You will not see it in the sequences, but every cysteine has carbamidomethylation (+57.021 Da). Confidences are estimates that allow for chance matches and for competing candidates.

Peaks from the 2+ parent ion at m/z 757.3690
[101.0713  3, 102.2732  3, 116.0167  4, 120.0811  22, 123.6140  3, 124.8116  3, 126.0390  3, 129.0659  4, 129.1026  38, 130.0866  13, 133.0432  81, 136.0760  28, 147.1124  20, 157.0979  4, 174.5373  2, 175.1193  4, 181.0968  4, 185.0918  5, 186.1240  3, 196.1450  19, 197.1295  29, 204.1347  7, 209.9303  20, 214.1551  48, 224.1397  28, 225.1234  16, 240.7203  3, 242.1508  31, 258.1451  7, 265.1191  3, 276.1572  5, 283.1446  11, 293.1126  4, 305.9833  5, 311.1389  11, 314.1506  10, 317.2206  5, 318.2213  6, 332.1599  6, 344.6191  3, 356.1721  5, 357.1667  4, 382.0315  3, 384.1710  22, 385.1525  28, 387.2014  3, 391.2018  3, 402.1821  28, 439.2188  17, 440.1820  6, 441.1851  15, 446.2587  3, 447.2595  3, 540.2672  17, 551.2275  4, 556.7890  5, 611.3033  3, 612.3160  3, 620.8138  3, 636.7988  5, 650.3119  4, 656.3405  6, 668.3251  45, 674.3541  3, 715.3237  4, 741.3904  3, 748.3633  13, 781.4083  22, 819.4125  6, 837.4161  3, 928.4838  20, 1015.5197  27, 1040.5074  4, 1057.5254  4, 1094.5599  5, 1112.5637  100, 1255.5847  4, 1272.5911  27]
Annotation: a1 101.0713, Imm-F 120.0811, internal GA 129.0659, y1-H2O 129.1026, y1-NH3 130.0866, Imm-C(cam) 133.0432, Imm-Y 136.0760, y1 147.1124, internal PS-CO 157.0979, internal PS 185.0918, a2 214.1551, b2-H2O 224.1397, b2-NH3 225.1234, b2 242.1508, y2-H2O 258.1451, internal TY 265.1191, y2 276.1572, internal YE 293.1126, internal PSF-H2O 314.1506, internal PSF 332.1599, b3-H2O 384.1710, b3-NH3 385.1525, y7++ 391.2018, b3 402.1821, y3 439.2188, y4 540.2672, y10++ 556.7890, y5 611.3033, y11++ 636.7988, y6-H2O 650.3119, y6 668.3251, b6-H2O 715.3237, precursor-H2O++ 748.3633, y7 781.4083, y8 928.4838, y9 1015.5197, b10-H2O 1057.5254, y10-H2O 1094.5599, y10 1112.5637, y11-NH3 1255.5847, y11 1272.5911
Peptide: QLCPSFLGATYEK (99%)
Chemical formula: C68H104N16O21S
Share of listed intensity explained: 78%
Bond coverage: 11 of 12
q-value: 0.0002
Taxon: Clostridioides difficile
Precursor neutral mass: 1512.723 Da
Order not shown by the fragments: Q1-L2

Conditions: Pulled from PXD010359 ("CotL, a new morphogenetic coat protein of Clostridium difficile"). The sample originates from Clostridioides difficile 630. Sample conditions: strain: 630; material: spores; extract: total spore proteins, urea 8 M. The protease here was trypsin. The instrument in this experiment was Q Exactive HF; ions were fragmented by HCD.